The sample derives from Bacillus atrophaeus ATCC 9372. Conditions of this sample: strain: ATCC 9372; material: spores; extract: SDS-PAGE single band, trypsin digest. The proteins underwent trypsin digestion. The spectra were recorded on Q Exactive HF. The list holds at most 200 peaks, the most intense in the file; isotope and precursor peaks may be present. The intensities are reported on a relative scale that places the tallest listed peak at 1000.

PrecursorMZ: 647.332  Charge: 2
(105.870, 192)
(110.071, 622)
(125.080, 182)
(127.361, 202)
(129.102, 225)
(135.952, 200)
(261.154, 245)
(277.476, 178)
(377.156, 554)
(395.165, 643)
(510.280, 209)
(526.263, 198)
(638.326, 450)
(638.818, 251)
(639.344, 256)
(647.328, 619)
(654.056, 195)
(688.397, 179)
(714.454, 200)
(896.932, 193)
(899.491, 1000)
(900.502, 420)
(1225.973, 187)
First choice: EQHPNADKLNK - 0.90
Molecular formula: C54H88N18O19; Backbone bonds with an ion: 3 of 10; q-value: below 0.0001; Protein's organism: Bacillus atrophaeus
Ions assigned:
261.154  y2
688.397  y6
899.491  y8
395.165  b3
129.102  y1-H2O
377.156  b3-H2O
638.326  parent-H2O²⁺
638.818  parent-NH3²⁺
647.328  parent²⁺
526.263  internal PNADK
639.344  internal PNADKL
110.071  imm(H)
900.502  y8 13C